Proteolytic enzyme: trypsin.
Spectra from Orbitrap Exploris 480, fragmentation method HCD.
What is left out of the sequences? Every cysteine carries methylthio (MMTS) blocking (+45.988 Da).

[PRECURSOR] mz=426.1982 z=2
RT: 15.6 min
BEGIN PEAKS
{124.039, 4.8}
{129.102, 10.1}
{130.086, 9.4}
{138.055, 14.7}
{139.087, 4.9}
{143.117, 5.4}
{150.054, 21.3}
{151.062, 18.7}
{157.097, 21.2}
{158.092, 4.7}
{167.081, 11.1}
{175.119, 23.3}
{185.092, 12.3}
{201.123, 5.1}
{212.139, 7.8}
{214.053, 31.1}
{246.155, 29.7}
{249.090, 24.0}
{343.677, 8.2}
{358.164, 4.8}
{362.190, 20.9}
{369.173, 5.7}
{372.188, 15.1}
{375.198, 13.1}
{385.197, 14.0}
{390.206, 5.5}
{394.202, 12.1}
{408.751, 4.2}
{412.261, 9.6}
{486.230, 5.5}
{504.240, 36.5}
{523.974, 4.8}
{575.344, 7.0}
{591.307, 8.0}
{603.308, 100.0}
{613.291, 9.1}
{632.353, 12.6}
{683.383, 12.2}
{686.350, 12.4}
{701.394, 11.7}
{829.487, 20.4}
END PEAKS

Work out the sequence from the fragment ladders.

Given a precursor m/z of 426.1982 and a charge of 2+, the neutral mass equals 850.382 Da.

y ladder, read from the C-terminal end, beginning with water plus a proton (19.018):
y1 175.119: +156.101 = R
y2 246.155: +71.036 = A
y3 375.198: +129.043 = E
y4 504.240: +129.042 = E
y5 603.308: +99.068 = V
What is left from the last y ion to MH+: 248.08 = possibly C(+45.99) + V, or M(+15.99) + T (order not shown)

These steps get as far as [248.08]VEEAR, leaving the gaps open.

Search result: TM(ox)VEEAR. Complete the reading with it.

TM(ox) accounts for the 248.08 gap (calc. 248.083).
The peptide's calculated mass is 850.385 Da.

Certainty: 99%
Fragment matches: 603.308 y5, 504.240 y4, 246.155 y2, 249.090 b2, 175.119 y1, 375.198 y3, 686.350 y6-64, 185.092 b2-64, 394.202 precursor-64^2, 486.230 y4-18, 158.092 y1-17